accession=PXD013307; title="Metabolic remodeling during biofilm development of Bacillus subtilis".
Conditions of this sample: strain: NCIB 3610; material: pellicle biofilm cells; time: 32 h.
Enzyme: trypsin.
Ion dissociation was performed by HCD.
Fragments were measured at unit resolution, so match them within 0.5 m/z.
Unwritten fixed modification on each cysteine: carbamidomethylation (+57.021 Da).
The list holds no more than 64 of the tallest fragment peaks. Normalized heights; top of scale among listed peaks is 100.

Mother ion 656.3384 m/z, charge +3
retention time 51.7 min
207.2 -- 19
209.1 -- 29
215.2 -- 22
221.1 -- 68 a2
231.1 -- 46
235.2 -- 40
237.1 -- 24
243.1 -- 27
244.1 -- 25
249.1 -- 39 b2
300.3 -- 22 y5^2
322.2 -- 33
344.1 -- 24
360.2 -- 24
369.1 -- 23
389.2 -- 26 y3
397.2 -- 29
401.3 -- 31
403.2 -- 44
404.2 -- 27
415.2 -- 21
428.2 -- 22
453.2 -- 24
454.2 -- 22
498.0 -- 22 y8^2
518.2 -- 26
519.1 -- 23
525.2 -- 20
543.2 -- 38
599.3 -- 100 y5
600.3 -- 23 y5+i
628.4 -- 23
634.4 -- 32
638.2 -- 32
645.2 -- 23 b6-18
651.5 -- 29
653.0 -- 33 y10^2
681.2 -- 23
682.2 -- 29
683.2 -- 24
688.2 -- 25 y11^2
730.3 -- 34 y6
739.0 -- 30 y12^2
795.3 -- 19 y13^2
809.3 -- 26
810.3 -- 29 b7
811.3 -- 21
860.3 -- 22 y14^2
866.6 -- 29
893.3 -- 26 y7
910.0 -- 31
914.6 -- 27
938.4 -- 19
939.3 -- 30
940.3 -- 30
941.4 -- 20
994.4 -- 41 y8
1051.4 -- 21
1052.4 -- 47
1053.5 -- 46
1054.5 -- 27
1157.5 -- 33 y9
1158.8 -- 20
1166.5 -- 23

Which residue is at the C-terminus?
Lysine, i.e. K.

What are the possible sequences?
FTELTAFYTYMPINKK
Probability: 99%

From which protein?
Oligopeptide ABC transporter periplasmic oligopeptide-binding protein OppA (oppA, A0A165B611), residues 181 to 196.

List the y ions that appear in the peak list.
y3, y5, y6, y7, y8, y9, y10, y11, y12, y13 and y14.

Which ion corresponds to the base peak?
That peak, m/z 599.3, is y5: the last 5 residues (PINKK), charge 1+.

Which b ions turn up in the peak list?
b2 and b7.